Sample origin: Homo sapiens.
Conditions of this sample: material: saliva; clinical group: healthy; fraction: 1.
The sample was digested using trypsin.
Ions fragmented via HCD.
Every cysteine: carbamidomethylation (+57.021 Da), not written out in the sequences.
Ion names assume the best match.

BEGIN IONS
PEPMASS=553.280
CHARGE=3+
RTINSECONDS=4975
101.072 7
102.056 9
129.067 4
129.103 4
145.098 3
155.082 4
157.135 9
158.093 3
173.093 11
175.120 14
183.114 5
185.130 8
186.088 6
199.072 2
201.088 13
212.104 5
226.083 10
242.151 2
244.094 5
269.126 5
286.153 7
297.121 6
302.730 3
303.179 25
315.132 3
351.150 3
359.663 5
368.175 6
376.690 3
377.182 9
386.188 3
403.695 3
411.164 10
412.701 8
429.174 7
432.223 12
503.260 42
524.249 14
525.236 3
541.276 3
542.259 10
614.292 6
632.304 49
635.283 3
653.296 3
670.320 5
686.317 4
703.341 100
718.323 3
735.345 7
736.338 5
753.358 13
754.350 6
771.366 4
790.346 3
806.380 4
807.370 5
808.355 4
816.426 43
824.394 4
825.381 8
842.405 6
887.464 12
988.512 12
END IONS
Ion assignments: a1 at 101.07; E immonium at 102.06; internal TA-28 at 145.10; internal TA-18 at 155.08; internal AI-28 at 157.14; y1-17 at 158.09; internal TA at 173.09; y1 at 175.12; internal AI at 185.13; internal AN at 186.09; internal AE at 201.09; b2-18 at 226.08; internal LQ at 242.15; b2 at 244.09; y2-17 at 286.15; b3-18 at 297.12; y2 at 303.18; b3 at 315.13; b4-18 at 411.16; b4 at 429.17; y3 at 432.22; y4 at 503.26; b5-18 at 524.25; b5-17 at 525.24; b5 at 542.26; y5-18 at 614.29; y5 at 632.30; b6-17 at 653.30; b6 at 670.32; y6-17 at 686.32; y6 at 703.34; b7-18 at 753.36; b7 at 771.37; y7 at 816.43; b8-18 at 824.39; b8-17 at 825.38; b8 at 842.41; y8 at 887.46; y9 at 988.51
Match: QN(deam)ANLQTAIAEAEQR [0.90]; alternatively Q(deam)NANLQTAIAEAEQR [0.05]
These differ only in where the modification sits.
Mods: deamidation on N2; Chemical formula: C67H112N22O27; Calculated mass: 1656.8067 Da; Backbone bonds with an ion: 13 of 14; Source protein: Keratin, type II cytoskeletal 2 oral (KRT76, Q01546); Residues: 421-435; Organism: Homo sapiens; Order not fixed by the main ion series: Q1-N2